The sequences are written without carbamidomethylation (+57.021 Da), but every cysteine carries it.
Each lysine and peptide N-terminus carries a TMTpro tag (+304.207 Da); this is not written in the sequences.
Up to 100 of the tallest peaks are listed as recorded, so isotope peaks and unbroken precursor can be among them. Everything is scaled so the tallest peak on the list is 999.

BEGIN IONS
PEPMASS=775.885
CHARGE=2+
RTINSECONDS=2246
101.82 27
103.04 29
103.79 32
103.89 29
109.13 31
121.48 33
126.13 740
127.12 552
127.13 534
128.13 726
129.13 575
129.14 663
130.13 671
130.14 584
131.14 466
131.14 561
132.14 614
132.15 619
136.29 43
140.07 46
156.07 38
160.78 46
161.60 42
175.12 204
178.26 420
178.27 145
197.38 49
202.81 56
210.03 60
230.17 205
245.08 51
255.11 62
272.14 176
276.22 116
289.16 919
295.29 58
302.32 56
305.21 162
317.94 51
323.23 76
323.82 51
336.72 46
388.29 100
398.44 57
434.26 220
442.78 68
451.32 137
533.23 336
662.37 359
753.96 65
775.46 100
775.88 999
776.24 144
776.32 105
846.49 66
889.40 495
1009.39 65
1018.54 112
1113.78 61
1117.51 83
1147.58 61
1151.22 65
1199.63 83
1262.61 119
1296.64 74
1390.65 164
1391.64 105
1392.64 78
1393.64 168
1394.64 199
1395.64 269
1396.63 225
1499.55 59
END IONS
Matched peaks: 175.12 (y1), 289.16 (y2), 533.23 (y4), 889.40 (y8), 1117.51 (y10), 434.26 (b1), 662.37 (b3), 846.49 (b5), 1018.54 (b7), 1147.58 (b8), 1262.61 (b9), 272.14 (y2-17), 775.88 (parent^2+), 245.08 (internal-DE), 305.21 (cleaved tag), 126.13 (tag reporter), 127.12 (tag reporter), 127.13 (tag reporter), 128.13 (tag reporter), 129.13 (tag reporter), 129.14 (tag reporter), 130.13 (tag reporter), 130.14 (tag reporter), 131.14 (tag reporter), 131.14 (tag reporter), 132.14 (tag reporter), 132.15 (tag reporter)
Putative peptide: ELDIAGDEDNR
Confidence: 0.99
Mods: only the fixed ones; Calculated mass: 1549.7545 Da; Intensity explained: 73%; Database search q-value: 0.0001; Protein's organism: Mus musculus; Measured neutral mass: 1549.755 Da; Order not fixed by the main ion series: L2-D3, I4-A5, G6-D7

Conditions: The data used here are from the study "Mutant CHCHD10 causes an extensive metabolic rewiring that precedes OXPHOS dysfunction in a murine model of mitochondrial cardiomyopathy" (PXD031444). The biological source of the sample is Mus musculus. Experimental condition: material: heart. The protease here was trypsin. Spectra were acquired by HCD fragmentation; the instrument was Orbitrap Fusion Lumos.